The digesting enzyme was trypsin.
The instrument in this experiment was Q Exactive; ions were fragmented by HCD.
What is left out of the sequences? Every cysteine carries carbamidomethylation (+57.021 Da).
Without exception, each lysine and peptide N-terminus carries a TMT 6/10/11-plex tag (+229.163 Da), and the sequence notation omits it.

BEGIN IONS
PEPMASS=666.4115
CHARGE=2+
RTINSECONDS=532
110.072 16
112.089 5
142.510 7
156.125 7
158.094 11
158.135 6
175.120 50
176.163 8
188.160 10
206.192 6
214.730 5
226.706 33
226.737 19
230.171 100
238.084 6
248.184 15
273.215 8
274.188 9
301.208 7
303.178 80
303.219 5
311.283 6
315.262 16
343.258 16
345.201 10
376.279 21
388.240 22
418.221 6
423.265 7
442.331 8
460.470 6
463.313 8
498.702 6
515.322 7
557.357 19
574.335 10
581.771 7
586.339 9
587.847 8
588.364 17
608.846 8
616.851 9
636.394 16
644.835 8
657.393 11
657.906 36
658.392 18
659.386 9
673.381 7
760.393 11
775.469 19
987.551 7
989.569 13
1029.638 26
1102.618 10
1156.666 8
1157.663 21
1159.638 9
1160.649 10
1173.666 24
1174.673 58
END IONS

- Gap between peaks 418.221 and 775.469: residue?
  The match is lysine (K) with a TMT 6/10/11-plex tag: gap 357.248, residue mass 357.258.

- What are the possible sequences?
  1. IVDKDGAR [99%]

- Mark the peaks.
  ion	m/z
y1	175.120
y3	303.178
y4	418.221
y5	775.469
y5++	388.240
y7	989.569
b1	343.258
b2	442.331
b3	557.357
b5	1029.638
b5++	515.322
b7	1157.663
y1-NH3	158.094
a1	315.262
p-H2O++	657.393
p-NH3++	657.906
imm. R-NH3	112.089
intact tag	230.171

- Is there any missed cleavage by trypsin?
  Missed cleavages: 1; C-terminal to K4.